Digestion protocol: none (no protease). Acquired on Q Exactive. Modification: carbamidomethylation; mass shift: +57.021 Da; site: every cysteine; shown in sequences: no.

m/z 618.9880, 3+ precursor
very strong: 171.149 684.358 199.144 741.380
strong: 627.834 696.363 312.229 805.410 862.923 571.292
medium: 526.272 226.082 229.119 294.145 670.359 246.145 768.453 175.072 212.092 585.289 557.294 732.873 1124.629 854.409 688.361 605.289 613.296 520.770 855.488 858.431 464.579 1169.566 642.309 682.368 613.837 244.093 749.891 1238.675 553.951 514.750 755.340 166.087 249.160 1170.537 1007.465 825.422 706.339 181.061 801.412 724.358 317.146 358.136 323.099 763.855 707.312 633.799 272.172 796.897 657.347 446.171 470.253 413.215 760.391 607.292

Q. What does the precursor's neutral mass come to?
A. 1853.942 Da, where the mass equals 3 times (m/z − 1.00728).

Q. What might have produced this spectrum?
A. VVLYHRSPTANENQNL (99%)

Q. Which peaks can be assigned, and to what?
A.
| m/z | ion |
|---|---|
| 246.15 | y2 |
| 199.14 | b2 |
| 312.23 | b3 |
| 768.45 | b6 |
| 855.49 | b7 |
| 1124.63 | b10 |
| 1238.68 | b11 |
| 684.36 | b12^2 |
| 741.38 | b13^2 |
| 805.41 | b14^2 |
| 229.12 | y2-NH3 |
| 613.30 | y11-H2O^2 |
| 763.86 | y13-NH3^2 |
| 732.87 | b13-NH3^2 |
| 796.90 | b14-NH3^2 |
| 171.15 | a2 |
| 226.08 | int NE-H2O |
| 244.09 | int NE |
| 358.14 | int NEN |

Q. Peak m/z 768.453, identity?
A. m/z 768.453: b6, the first 6 residues (VVLYHR), charge 1+.

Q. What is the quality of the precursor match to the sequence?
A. Expected m/z 618.9867; deviation +2.0 ppm.